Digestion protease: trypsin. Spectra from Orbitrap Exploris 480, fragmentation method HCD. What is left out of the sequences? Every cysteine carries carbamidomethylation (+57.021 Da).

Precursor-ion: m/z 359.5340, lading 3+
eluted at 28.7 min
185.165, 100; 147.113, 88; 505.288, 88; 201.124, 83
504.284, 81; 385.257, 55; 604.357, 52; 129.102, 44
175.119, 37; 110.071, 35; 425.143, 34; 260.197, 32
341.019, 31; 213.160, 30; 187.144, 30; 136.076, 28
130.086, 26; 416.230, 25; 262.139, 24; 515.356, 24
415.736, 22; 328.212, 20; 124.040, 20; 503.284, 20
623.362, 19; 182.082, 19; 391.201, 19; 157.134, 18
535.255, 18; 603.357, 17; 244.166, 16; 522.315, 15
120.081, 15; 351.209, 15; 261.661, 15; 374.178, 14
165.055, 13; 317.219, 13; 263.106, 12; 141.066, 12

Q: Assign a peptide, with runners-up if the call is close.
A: {"DLQPTHPIR": "98%"}

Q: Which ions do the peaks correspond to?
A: 110.071: imm. H | 175.119: y1 | 201.124: a2 | 261.661: y4²⁺ | 385.257: y3 | 415.736: y7-H2O²⁺ | 416.230: y7-NH3²⁺ | 505.288: y4-NH3 | 522.315: y4 | 623.362: y5

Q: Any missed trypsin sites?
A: No, none.

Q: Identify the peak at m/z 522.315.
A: mz=522.315; ion=y4; description=the last 4 residues (HPIR), charge 1+

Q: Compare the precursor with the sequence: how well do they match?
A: The deviation from the calculated m/z of 359.5331 is +2.5 ppm.

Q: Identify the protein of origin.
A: 14-3-3 protein epsilon (ywhae1, Q7ZW20), residues 162 to 170.